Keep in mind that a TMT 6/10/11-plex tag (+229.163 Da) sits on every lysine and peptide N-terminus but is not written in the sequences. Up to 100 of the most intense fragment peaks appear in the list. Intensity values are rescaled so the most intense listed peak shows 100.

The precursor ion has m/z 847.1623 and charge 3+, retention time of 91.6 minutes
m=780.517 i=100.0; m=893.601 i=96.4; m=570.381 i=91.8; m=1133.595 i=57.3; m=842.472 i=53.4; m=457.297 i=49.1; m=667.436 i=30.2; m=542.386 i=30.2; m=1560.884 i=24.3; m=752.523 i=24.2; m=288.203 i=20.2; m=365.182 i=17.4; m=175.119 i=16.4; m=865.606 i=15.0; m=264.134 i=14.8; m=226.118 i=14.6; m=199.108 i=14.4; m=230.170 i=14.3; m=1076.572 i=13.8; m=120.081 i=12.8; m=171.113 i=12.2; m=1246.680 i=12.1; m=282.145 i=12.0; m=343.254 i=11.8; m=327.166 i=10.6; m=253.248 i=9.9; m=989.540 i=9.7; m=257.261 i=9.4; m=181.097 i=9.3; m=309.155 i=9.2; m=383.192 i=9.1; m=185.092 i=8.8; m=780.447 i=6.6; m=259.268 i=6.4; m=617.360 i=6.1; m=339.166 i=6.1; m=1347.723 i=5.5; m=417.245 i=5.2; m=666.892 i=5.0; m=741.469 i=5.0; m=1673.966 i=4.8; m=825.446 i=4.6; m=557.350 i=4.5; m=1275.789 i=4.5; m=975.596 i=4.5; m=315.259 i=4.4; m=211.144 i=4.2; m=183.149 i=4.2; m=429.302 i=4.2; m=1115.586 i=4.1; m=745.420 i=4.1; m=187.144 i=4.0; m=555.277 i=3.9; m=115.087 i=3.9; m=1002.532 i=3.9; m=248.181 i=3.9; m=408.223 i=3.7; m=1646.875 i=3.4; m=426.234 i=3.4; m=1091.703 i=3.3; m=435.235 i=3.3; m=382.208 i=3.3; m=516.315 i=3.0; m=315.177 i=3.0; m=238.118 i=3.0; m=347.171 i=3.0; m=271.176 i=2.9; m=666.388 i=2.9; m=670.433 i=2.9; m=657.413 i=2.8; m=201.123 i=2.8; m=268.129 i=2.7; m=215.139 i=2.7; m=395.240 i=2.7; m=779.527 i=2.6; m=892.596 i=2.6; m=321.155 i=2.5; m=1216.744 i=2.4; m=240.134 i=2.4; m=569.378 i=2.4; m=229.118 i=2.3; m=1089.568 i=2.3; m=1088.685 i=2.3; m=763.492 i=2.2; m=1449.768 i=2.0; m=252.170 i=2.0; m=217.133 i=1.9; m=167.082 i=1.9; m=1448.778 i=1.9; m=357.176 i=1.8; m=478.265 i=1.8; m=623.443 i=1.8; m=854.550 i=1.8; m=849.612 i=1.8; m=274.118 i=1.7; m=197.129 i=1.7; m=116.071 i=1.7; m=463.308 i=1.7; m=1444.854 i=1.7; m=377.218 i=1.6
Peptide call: LNLPILPTTTIGSFPQTVELR
Reliability: almost certain
Also possible: none close
Modified residues: only the fixed ones; Chemical formula: C114[13C]4H196N27[15N]O33; Backbone bonds with an ion: 19 of 20; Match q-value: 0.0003; Protein's organism: Pisum sativum; Precursor neutral mass: 2538.465 Da
Peaks accounted for: imm(F) at 120.081, internal IG at 171.113, y1 at 175.119, internal PT-H2O at 181.097, internal LP-CO at 183.149, internal TI-CO at 187.144, internal TI-H2O at 197.129, internal PT at 199.108, internal TV at 201.123, internal LP at 211.144, internal TI at 215.139, internal PQ at 226.118, internal VE at 229.118, intact tag at 230.170, y2-NH3 at 271.176, y2 at 288.203, internal PQT-H2O at 309.155, a1 at 315.259, internal PQT at 327.166, b1 at 343.254, y3 at 417.245, internal PQTV at 426.234, a2 at 429.302, b2 at 457.297, y4 at 516.315, a3 at 542.386, internal PQTVE at 555.277, b3 at 570.381, y5 at 617.360, b4 at 667.436, y6 at 745.420, a5 at 752.523, b5-NH3 at 763.492, b5 at 780.517, y7-NH3 at 825.446, y7 at 842.472, a6 at 865.606, b6 at 893.601, y8 at 989.540, y9 at 1076.572, b8 at 1091.703, y10-H2O at 1115.586, y10 at 1133.595, y11 at 1246.680, b10-H2O at 1275.789, y12 at 1347.723, y13 at 1448.778, y15 at 1646.875

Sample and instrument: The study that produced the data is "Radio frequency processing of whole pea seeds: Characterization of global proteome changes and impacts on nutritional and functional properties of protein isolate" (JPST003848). The biological source of the sample is Lathyrus oleraceus subsp. oleraceus. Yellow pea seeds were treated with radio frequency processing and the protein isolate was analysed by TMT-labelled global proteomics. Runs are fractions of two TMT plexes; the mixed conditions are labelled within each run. Experimental condition: material: seed protein isolate. The protein sample was treated with trypsin for digestion. Mass spectrometer used: Q Exactive.